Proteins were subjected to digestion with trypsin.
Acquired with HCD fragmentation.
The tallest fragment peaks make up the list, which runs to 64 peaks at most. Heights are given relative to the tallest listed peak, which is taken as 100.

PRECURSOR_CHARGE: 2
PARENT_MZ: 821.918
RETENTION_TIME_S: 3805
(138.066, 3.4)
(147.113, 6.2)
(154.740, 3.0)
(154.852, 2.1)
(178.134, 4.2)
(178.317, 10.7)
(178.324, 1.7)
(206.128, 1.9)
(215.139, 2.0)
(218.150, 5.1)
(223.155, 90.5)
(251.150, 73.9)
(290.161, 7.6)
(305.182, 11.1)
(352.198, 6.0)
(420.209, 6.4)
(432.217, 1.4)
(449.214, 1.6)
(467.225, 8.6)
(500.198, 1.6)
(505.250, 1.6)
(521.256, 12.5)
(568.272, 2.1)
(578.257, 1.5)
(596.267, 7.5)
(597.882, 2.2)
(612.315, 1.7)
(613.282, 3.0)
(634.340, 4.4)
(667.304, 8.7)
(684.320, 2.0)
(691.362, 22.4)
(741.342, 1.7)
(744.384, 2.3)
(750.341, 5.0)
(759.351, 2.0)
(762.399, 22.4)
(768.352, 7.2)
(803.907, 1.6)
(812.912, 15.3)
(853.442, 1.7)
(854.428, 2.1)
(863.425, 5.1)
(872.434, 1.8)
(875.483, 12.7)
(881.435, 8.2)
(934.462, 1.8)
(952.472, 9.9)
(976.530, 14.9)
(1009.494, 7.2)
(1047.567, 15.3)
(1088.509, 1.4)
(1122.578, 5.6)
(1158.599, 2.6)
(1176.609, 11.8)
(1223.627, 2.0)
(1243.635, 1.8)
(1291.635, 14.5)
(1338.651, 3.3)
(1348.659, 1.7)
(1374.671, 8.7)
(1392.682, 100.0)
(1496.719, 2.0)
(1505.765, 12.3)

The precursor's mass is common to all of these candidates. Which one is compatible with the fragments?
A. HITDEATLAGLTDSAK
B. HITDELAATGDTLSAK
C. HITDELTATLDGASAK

A, namely HITDEATLAGLTDSAK. The matched b and y ions number 30 for A, 20 for B and 16 for C.

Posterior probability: 0.99
Assigned peaks:
y1: 147.113
y2: 218.150
y3: 305.182
y4: 420.209
y5: 521.256
y6: 634.340
y7: 691.362
y8: 762.399
y9: 875.483
y10: 976.530
y11: 1047.567
y12: 1176.609
y13: 1291.635
y14: 1392.682
y15: 1505.765
b2: 251.150
b3: 352.198
b4: 467.225
b5: 596.267
b6: 667.304
b7: 768.352
b8: 881.435
b9: 952.472
b10: 1009.494
b10 2+: 505.250
b11: 1122.578
b12: 1223.627
b12 2+: 612.315
b13: 1338.651
b15: 1496.719
y8-H2O: 744.384
y12-H2O: 1158.599
y14-H2O: 1374.671
b4-H2O: 449.214
b5-H2O: 578.257
b7-H2O: 750.341
b8-H2O: 863.425
b8-H2O 2+: 432.217
b9-H2O: 934.462
a2: 223.155
a5: 568.272
a8: 853.442
prec-H2O 2+: 812.912
internal-IT: 215.139